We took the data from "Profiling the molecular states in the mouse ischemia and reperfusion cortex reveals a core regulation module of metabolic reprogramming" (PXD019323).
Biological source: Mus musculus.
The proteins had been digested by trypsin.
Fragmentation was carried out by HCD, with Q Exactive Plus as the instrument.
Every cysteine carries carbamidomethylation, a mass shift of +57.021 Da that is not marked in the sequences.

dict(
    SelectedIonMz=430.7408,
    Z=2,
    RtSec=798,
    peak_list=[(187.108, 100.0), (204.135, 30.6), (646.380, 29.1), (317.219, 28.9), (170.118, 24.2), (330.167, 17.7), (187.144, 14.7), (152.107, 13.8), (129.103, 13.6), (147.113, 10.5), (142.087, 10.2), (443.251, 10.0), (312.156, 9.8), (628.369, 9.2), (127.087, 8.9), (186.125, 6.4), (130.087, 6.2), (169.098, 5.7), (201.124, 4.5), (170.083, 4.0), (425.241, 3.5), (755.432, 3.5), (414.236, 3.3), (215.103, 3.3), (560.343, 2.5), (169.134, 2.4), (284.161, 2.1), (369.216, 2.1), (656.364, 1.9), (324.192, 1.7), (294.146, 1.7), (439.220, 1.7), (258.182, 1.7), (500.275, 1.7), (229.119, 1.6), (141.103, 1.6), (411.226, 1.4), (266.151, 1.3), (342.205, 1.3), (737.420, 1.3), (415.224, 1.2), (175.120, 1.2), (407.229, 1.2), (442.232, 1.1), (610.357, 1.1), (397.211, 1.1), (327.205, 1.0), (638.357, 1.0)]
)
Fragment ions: 147.113: y1; 204.135: y2; 317.219: y3; 646.380: y5; 215.103: b2; 129.103: y1-H2O; 130.087: y1-NH3; 186.125: y2-H2O; 414.236: y4-H2O; 415.224: y4-NH3; 628.369: y5-H2O; 411.226: b3-H2O; 187.108: a2; 201.124: DL-CO internal; 229.119: DL internal; 330.167: K[+86.0368]D internal; 443.251: K[+86.0368]DL internal; 500.275: K[+86.0368]DLG internal
Call: DVK[+86.0368]DLGK 0.90
Modified residues: hydroxyisobutyrylation on K3
Calculated mass: 859.4651 Da
Intensity explained: 68%
Bond coverage: 4 of 6
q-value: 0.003
Protein match: Synaptotagmin-1 (Syt1, P46096)
Order not shown by the fragments: D1-V2, K3-D4